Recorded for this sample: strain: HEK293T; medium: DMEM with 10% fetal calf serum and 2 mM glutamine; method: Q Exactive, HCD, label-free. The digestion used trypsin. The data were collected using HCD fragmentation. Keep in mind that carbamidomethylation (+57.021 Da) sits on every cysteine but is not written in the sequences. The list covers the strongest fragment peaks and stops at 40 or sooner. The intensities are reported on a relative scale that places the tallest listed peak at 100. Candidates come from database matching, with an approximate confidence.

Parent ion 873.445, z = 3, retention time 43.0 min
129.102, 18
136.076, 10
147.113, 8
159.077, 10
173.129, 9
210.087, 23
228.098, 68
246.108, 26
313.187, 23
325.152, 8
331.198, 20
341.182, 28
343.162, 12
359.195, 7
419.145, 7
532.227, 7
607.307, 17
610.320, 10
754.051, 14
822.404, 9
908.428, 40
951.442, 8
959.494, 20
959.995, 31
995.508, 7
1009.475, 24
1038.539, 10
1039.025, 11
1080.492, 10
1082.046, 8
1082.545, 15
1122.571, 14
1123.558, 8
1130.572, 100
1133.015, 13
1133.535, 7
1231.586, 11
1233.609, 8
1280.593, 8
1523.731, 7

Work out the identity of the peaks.
147.11 y1; 607.31 y5; 822.40 y7; 951.44 y8; 1080.49 y9; 1280.59 y11; 959.49 y17++; 1038.54 y19++; 1082.05 y20++; 1130.57 y21++; 159.08 b2; 246.11 b3; 359.20 b4; 129.10 y1-H2O; 532.23 y9-NH3++; 228.10 b3-H2O; 341.18 b4-H2O; 331.20 a4; 343.16 internal PSSA; 136.08 imm Y; 960.00 y17++ iso1; 1082.55 y20++ iso1

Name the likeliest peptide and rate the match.
ASSLPSSAPAVKLESLEETNPEYAK, high, 99%

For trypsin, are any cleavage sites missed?
1 found, after K12.

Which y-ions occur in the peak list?
y1, y5, y7, y8, y9, y11, y17, y19, y20 and y21.

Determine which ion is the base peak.
Peak at m/z 1130.572, assigned y21++: the last 21 residues (PSSAPAVKLESLEETNPEYAK), charge 2+.

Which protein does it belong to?
Zinc finger protein 318 (ZNF318, Q5VUA4), residues 567 to 591.